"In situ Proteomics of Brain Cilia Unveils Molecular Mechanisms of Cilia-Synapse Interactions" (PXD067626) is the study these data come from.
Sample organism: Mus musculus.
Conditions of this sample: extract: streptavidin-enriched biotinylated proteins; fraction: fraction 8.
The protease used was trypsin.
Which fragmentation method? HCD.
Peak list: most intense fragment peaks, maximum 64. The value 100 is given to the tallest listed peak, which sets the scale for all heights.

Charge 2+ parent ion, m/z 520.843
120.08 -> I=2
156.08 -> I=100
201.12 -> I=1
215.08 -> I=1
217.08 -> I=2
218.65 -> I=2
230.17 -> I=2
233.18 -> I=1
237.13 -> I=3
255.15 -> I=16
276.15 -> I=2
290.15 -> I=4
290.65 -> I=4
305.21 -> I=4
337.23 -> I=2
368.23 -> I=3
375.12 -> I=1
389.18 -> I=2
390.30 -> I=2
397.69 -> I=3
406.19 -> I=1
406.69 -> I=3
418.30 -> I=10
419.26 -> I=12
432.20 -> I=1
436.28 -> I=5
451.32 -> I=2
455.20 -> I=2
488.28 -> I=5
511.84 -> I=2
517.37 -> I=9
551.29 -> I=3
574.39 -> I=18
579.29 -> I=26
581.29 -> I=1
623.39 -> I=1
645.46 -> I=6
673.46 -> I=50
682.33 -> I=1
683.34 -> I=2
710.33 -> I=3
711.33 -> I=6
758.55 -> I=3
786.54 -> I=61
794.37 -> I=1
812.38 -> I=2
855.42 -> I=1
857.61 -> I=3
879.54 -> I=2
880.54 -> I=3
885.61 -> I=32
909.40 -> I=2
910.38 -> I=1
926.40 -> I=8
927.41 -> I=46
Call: (+304.21)-LVGVLVH, probability 70%; alternatively (+304.21)-LVGVIVH, probability 25%
Leucine and isoleucine cannot be told apart here.
Fragment matches, assuming the first: [(156.08, "y1"), (255.15, "y2"), (368.23, "y3"), (623.39, "y6"), (418.30, "b1"), (517.37, "b2"), (574.39, "b3"), (673.46, "b4"), (786.54, "b5"), (885.61, "b6"), (237.13, "y2-H2O"), (390.30, "a1"), (645.46, "a4"), (758.55, "a5"), (857.61, "a6"), (511.84, "precursor-H2O 2+"), (305.21, "tag ion")]